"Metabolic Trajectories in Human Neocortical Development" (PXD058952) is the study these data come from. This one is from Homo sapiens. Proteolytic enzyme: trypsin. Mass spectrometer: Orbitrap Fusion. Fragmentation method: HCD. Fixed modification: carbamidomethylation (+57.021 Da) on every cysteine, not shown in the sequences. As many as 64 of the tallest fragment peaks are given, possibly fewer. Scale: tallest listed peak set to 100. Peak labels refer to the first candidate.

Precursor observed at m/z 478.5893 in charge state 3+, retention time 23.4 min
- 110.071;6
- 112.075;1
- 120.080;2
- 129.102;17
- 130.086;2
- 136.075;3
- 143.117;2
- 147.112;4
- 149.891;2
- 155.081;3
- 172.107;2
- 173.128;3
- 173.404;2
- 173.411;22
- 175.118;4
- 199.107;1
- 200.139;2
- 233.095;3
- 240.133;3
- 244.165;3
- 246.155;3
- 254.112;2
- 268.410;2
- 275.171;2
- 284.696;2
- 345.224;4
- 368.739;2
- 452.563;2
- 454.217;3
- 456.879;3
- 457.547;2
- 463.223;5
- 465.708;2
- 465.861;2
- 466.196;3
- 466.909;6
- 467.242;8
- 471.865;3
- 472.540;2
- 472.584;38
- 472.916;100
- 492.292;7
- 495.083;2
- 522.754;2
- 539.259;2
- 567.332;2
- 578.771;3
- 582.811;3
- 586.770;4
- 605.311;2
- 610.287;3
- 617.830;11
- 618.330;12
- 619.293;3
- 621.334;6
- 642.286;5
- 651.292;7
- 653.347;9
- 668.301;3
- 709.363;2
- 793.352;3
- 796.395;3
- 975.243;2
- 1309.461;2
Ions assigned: 175.12: y1+ +R, 246.16: y2+ +A, 345.22: y3+ +V, 492.29: y4+ +F, 621.33: y5+ +E, 617.83: y10++, 653.35: y11++ +A, 254.11: b3-NH3+, 539.26: b5-NH3+, 668.30: b6-NH3+, 796.40: b7-NH3+, 463.22: b8-NH3++, 172.11: a2+, 472.58: prec-H2O+++, 472.92: prec-NH3+++, 120.08: imm(F), 618.33: y10++ 13C
Top candidate: QAAEREKEFVAR
Confidence: confident
PTMs: none
Explained intensity: 57%
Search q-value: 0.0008
Protein's organism: Homo sapiens
Measured neutral mass: 1432.746 Da